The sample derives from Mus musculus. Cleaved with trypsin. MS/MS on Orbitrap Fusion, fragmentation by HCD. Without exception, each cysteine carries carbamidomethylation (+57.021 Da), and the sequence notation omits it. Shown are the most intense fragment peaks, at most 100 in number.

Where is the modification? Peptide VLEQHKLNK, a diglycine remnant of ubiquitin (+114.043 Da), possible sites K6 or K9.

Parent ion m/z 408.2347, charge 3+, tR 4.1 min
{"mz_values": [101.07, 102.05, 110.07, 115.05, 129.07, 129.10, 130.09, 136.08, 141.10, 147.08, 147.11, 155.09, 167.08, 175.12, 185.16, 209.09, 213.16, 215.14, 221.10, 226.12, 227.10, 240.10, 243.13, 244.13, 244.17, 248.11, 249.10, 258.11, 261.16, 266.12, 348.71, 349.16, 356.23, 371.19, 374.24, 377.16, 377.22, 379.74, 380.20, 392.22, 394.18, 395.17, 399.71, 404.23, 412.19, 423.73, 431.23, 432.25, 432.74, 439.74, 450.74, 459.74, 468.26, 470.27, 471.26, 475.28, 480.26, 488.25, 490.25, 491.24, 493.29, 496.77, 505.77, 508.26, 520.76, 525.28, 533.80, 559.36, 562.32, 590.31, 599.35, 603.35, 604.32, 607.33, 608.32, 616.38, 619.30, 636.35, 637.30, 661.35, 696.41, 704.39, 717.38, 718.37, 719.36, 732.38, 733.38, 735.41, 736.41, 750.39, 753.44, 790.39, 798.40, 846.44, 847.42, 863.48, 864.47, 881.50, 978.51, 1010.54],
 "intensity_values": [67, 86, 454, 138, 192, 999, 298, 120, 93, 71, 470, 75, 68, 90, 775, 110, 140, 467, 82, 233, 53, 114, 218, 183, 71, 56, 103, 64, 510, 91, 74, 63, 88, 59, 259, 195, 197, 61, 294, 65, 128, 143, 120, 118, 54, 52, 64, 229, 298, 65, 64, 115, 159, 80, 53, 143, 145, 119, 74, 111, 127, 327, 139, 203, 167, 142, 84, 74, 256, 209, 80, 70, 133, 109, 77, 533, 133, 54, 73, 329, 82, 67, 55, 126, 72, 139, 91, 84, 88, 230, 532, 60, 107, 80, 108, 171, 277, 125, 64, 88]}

Site: K6. Peptide: VLEQHK(gg)LNK. For y1 at 147.11 and y3 at 374.24, K6 gives a match and placement on K9 gives none.

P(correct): 0.99
Fragment assignments:
101.07 → imm Q
102.05 → imm E
110.07 → imm H
129.10 → y1-H2O
130.09 → y1-NH3
147.11 → y1
185.16 → a2
213.16 → b2
244.13 → y2-NH3
261.16 → y2
356.23 → y3-H2O
371.19 → int. LEQ
374.24 → y3
377.16 → int. EQH-H2O
377.22 → y5++
395.17 → int. EQH
432.74 → y6-NH3++
470.27 → int. K(gg)LN
493.29 → int. HK(gg)L
496.77 → y7-H2O++
505.77 → y7++
508.26 → int. LEQH
562.32 → y8++
599.35 → y4-NH3
607.33 → int. HK(gg)LN
616.38 → y4
637.30 → int. EQHK(gg)
736.41 → y5-NH3
753.44 → y5
864.47 → y6-NH3
881.50 → y6
1010.54 → y7